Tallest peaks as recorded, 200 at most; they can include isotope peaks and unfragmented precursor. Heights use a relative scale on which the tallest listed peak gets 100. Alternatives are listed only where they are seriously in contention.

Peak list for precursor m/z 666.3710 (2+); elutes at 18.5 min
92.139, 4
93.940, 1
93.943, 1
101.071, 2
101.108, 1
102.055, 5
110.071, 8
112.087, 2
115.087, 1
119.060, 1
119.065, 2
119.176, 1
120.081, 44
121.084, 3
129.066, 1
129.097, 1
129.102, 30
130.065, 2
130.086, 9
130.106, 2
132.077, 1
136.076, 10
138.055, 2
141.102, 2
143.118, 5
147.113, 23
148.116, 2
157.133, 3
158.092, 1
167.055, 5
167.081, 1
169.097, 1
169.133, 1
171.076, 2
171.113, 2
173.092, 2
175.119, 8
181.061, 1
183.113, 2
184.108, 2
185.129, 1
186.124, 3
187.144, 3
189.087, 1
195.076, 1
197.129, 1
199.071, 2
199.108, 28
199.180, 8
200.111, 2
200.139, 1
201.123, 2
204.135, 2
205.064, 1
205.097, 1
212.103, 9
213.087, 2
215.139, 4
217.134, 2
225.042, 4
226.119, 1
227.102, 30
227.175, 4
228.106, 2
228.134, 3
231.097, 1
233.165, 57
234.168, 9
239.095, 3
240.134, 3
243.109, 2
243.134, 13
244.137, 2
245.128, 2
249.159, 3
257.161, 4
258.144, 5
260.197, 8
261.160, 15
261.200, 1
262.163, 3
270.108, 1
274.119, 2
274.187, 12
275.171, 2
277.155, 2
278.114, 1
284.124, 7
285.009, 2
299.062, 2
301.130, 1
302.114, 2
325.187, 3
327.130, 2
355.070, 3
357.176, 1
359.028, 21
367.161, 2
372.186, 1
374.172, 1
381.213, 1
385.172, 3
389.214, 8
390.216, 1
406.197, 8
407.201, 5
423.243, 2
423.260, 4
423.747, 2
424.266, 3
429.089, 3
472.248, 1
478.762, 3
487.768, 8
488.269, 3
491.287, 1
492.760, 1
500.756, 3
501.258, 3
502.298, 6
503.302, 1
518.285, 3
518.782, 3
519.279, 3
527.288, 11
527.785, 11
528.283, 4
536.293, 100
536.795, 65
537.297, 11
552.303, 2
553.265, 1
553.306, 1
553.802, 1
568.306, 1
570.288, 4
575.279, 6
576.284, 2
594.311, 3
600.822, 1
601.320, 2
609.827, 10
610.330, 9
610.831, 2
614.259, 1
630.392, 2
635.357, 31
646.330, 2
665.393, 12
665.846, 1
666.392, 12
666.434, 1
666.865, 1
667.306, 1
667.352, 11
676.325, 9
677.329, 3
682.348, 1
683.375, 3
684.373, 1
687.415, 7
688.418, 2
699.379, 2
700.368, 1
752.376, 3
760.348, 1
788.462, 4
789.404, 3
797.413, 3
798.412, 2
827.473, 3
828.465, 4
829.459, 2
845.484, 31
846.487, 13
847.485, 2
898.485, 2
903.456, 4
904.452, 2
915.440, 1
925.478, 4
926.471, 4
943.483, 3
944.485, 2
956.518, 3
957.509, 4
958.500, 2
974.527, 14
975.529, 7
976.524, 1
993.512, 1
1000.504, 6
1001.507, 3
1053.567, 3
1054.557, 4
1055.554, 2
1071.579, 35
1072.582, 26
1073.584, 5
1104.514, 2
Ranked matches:
* IFPEGTGKLNQK - secure, 99%
Modifications: none; Theoretical neutral mass: 1330.7245 Da; Explained intensity: 64%; Backbone bonds with an ion: 11 of 11; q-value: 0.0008; Source protein: Beta-glucosidase A (bglA, P26208); Species: Acetivibrio thermocellus; Residues the ladder does not order: none
Peak identities:
101.071	immonium Q
101.108	immonium K
102.055	immonium E
120.081	immonium F
121.084	immonium F iso1
129.102	y1-H2O
130.086	y1-NH3
130.106	y1-H2O iso1
147.113	y1
148.116	y1 iso1
186.124	internal-GK
199.108	internal-PE-CO
200.111	internal-PE-CO iso1
200.139	internal-LN-CO
217.134	internal-FP-CO
227.102	internal-PE
228.106	internal-PE iso1
228.134	internal-LN
233.165	a2
234.168	a2 iso1
243.109	internal-NQ
245.128	internal-FP
257.161	y2-H2O
258.144	y2-NH3
261.160	b2
262.163	b2 iso1
275.171	y2
284.124	internal-PEG
372.186	y3-NH3
374.172	internal-FPE
385.172	internal-PEGT
389.214	y3
390.216	y3 iso1
423.243	y8++
423.747	y8++ iso1
478.762	y9-H2O++
487.768	y9++
488.269	y9++ iso1
502.298	y4
503.302	y4 iso1
527.288	y10-H2O++
527.785	y10-NH3++
528.283	y10-NH3++ iso1
536.293	y10++
536.795	y10++ iso1
537.297	y10++ iso2
570.288	internal-PEGTGK
600.822	y11-H2O++
601.320	y11-NH3++
609.827	y11++
610.330	y11++ iso1
610.831	y11++ iso2
630.392	y5
687.415	y6
688.418	y6 iso1
788.462	y7
827.473	y8-H2O
828.465	y8-NH3
845.484	y8
846.487	y8 iso1
847.485	y8 iso2
956.518	y9-H2O
974.527	y9
975.529	y9 iso1
976.524	y9 iso2
1053.567	y10-H2O
1054.557	y10-NH3
1055.554	y10-NH3 iso1
1071.579	y10
1072.582	y10 iso1
1073.584	y10 iso2

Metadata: Recorded for this sample: organism: SEM1b microbial consortium (Ruminiclostridium thermocellum, Coprothermobacter proteolyticus, Methanothermobacter thermautotrophicus and others); material: cells from culture; medium: spruce cellulose medium; time: 23 h. The peptides result from digestion with trypsin. Spectra were acquired by HCD fragmentation; the instrument was Q Exactive.